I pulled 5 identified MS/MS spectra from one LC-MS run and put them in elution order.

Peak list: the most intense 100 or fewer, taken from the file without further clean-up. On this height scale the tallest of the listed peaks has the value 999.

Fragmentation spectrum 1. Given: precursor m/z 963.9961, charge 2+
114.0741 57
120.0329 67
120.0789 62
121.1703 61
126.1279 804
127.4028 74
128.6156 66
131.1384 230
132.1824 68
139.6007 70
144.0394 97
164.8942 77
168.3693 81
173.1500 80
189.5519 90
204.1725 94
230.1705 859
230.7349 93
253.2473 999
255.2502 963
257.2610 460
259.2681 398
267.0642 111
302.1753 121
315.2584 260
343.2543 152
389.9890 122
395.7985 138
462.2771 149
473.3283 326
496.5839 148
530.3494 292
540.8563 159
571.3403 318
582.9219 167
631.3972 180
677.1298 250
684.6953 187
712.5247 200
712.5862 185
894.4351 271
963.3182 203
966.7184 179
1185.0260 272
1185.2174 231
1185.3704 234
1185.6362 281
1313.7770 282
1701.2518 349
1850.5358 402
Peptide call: [+229.1629]-LNGGLGTTM[+15.9949]GC[+45.9877]TGPK[+229.1629]
Confidence: probable
Neutral mass: 1925.978 Da
Peak assignments: 126.1279 reporter; 131.1384 reporter; 230.1705 whole tag; 315.2584 a1; 343.2543 b1; 473.3283 y2; 530.3494 y3; 571.3403 b4; 631.3972 y4

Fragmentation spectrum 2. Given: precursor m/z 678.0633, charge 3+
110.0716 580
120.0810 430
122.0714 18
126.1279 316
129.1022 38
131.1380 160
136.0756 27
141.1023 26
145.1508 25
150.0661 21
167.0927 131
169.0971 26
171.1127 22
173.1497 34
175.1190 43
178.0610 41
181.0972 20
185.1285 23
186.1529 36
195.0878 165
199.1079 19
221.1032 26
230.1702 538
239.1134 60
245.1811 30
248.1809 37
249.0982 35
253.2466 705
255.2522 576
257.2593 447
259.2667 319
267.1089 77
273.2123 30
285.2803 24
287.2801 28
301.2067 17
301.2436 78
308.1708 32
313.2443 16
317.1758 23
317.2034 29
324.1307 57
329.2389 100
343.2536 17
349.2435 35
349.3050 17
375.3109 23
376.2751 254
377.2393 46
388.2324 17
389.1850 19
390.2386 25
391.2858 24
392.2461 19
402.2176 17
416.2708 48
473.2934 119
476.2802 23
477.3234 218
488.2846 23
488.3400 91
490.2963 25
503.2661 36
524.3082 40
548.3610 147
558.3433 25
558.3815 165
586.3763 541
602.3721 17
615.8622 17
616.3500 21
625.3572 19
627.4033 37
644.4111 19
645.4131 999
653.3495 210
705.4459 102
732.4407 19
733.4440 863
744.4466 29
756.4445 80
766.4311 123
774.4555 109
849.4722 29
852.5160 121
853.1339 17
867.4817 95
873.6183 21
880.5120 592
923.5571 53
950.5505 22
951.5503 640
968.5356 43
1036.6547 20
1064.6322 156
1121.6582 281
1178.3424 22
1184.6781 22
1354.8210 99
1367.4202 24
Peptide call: [TMT6plex]-VSGLFFAIGHEPATK[TMT6plex]
Confidence: confident
PTMs: a TMT 6/10/11-plex tag on the N-terminus and a TMT 6/10/11-plex tag on K15
Matched intensity: 68%
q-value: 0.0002
Neutral mass: 2031.168 Da
Peak assignments: 110.0716 imm(H); 120.0810 imm(F); 126.1279 reporter; 131.1380 reporter; 141.1023 int(PA-28); 167.0927 int(GH-28); 169.0971 int(PA); 171.1127 int(GL); 185.1285 int(AI); 195.0878 int(GH); 230.1702 whole tag; 239.1134 int(HE-28); 249.0982 int(HE-18); 267.1089 int(HE); 301.2436 a1; 308.1708 int(IGH); 324.1307 int(GHE); 329.2389 b1; 376.2751 y1; 416.2708 b2; 473.2934 b3; 477.3234 y2; 548.3610 y3; 558.3815 a4; 586.3763 b4; 627.4033 y4-18; 645.4131 y4; 705.4459 a5; 733.4440 b5; 756.4445 y5-18; 774.4555 y5; 852.5160 a6; 880.5120 b6; 923.5571 a7; 951.5503 b7; 968.5356 y7; 1064.6322 b8; 1121.6582 b9

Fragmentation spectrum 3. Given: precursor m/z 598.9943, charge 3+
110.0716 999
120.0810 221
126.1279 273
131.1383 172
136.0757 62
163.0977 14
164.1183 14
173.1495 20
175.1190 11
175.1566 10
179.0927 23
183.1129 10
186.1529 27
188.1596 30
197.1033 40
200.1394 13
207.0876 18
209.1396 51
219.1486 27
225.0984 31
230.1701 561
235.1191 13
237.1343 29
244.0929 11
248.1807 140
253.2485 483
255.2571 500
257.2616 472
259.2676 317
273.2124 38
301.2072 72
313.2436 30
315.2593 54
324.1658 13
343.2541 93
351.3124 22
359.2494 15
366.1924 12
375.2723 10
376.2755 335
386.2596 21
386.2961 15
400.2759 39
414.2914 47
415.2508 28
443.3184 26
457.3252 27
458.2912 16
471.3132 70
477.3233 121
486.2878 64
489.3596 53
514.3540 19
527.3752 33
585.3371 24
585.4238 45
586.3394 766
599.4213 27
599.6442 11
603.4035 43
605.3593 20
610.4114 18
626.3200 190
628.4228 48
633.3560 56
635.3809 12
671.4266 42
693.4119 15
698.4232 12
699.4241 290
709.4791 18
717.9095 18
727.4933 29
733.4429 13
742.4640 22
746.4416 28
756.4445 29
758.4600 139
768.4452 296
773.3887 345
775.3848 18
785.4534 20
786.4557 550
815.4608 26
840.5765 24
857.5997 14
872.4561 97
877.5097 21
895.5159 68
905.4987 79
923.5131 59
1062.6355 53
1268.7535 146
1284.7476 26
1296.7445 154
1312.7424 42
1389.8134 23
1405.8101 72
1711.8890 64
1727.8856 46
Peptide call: [+229.1629]-IGADLSHVFC[+45.9877]TK[+229.1629]
Confidence: probable
Neutral mass: 1793.961 Da
Peak assignments: 110.0716 imm(H); 120.0810 imm(F); 126.1279 reporter; 131.1383 reporter; 197.1033 int(SH-28); 207.0876 int(SH-18); 209.1396 int(HV-28); 225.0984 int(SH); 230.1701 whole tag; 237.1343 int(HV); 244.0929 int(GAD); 315.2593 a1; 324.1658 int(SHV); 343.2541 b1; 359.2494 y1-17; 376.2755 y1; 400.2759 b2; 443.3184 a3; 471.3132 b3; 477.3233 y2; 586.3394 b4; 626.3200 y3; 671.4266 a5; 699.4241 b5; 758.4600 a6; 768.4452 b6-18; 773.3887 y4; 786.4557 b6; 872.4561 y5; 895.5159 a7; 905.4987 b7-18; 923.5131 b7

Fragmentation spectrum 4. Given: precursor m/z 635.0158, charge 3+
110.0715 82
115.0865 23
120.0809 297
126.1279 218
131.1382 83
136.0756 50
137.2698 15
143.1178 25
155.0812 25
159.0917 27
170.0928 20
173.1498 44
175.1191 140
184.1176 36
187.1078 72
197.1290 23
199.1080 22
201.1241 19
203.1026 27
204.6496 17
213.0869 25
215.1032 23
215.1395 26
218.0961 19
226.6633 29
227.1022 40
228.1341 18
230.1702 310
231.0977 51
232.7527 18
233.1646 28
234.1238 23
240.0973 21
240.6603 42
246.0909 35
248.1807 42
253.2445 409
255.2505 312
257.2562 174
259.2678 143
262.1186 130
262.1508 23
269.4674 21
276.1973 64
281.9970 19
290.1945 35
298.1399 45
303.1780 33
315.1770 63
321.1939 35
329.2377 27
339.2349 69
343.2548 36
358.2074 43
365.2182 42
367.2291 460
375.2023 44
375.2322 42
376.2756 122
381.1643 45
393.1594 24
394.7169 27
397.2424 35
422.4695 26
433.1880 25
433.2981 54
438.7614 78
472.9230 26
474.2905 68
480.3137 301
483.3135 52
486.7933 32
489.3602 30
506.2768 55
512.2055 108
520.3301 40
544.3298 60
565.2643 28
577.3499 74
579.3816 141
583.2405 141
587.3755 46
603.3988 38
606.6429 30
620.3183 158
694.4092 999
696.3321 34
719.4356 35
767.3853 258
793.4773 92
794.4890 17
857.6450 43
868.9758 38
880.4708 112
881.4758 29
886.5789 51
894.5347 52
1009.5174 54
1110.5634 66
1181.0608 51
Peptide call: [TMT6plex]-HLVDVTEIFNMLSR
Confidence: confident
PTMs: a TMT 6/10/11-plex tag on the N-terminus
Matched intensity: 59%
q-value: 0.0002
Neutral mass: 1902.026 Da
Peak assignments: 110.0715 imm(H); 120.0809 imm(F); 126.1279 reporter; 131.1382 reporter; 175.1191 y1; 184.1176 b1^2; 187.1078 int(VD-28); 201.1241 int(VT); 203.1026 int(TE-28); 213.0869 int(TE-18); 215.1032 int(VD); 218.0961 int(NM-28); 230.1702 whole tag; 231.0977 int(TE); 234.1238 int(FN-28); 240.6603 b2^2; 246.0909 int(NM); 262.1186 int(FN); 262.1508 y2; 290.1945 b3^2; 339.2349 a1; 358.2074 y3-17; 367.2291 b1; 375.2023 int(IFN); 375.2322 y3; 393.1594 int(FNM); 397.2424 b5^2; 438.7614 b6-18^2; 480.3137 b2; 506.2768 y4; 579.3816 b3; 620.3183 y5; 694.4092 b4; 767.3853 y6; 793.4773 b5; 880.4708 y7; 881.4758 y7 iso1; 1009.5174 y8; 1110.5634 y9

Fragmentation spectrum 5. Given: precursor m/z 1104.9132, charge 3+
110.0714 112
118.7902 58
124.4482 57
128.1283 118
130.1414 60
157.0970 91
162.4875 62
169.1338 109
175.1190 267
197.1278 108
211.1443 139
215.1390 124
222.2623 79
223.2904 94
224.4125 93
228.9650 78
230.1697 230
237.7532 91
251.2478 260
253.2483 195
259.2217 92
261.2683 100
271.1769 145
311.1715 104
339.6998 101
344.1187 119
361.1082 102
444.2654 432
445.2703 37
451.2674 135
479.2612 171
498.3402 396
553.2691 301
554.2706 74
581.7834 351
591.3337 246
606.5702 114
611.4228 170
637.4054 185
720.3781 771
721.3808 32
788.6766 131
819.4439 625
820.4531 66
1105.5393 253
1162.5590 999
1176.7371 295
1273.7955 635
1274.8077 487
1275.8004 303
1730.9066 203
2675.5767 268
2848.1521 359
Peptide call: [+229.1629]-VDFEVGNDGVAVITMC[+45.9877]NPPVNALALPIIR
Confidence: probable
Neutral mass: 3311.718 Da
Peak assignments: 128.1283 reporter; 130.1414 reporter; 157.0970 int(VG); 169.1338 int(PV-28); 175.1190 y1; 197.1278 int(PV); 211.1443 int(LP); 215.1390 int(IT); 230.1697 whole tag; 271.1769 y2-17; 311.1715 int(PVN); 344.1187 int(GNDG); 444.2654 b2; 445.2703 b2 iso1; 479.2612 int(PPVNA); 498.3402 y4; 591.3337 b3; 611.4228 y5; 637.4054 y12^2; 720.3781 b4; 721.3808 b4 iso1; 819.4439 b5; 820.4531 b5 iso1; 1162.5590 b9; 1176.7371 y11; 1273.7955 y12; 1274.8077 y12 iso1; 1275.8004 y12 iso2

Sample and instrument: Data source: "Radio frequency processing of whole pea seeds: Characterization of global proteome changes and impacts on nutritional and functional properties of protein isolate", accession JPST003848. Species of origin: Lathyrus oleraceus subsp. oleraceus. Recorded for this sample: material: seed protein isolate. Protein digestion was performed with trypsin. The experiment used Q Exactive as its mass spectrometer.